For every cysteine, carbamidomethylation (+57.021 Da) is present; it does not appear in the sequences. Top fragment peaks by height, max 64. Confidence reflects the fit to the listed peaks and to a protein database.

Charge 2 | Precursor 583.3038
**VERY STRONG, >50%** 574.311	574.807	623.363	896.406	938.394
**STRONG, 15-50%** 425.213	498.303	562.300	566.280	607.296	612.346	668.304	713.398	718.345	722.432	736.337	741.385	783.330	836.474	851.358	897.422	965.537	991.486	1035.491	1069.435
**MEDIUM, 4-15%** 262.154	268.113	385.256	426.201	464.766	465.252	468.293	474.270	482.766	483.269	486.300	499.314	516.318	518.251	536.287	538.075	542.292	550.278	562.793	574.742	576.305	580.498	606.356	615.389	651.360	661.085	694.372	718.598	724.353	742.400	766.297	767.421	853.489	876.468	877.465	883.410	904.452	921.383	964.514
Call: IRLDNEYSR [near certain, 99%]
Modified residues: none
Molecular formula: C49H80N16O17
Monoisotopic mass: 1164.5887 Da
Bond coverage: 7 of 8
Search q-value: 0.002
Labelled peaks: y2 at 262.154; y3 at 425.213; b4 at 498.303; y8-NH3²⁺ at 518.251; b5 at 612.346; y5 at 668.304; a6 at 713.398; b6-NH3 at 724.353; b6 at 741.385; y6-NH3 at 766.297; y6 at 783.330; y7 at 896.406; b7 at 904.452; b8 at 991.486; y8-NH3 at 1035.491
Further peaks fit a co-eluting peptide: SLQNVHTPIR (2+, m/z 582.83): y3 at 385.256; y4 at 486.300; b5 at 542.292; y5 at 623.363; y6 at 722.432; y7 at 836.474

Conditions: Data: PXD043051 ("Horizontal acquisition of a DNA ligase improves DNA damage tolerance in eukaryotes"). The sample was taken from Adineta vaga. Sample details: material: whole animal soluble protein extract. Peptides were generated by digestion with trypsin. Analysis was carried out on timsTOF Pro.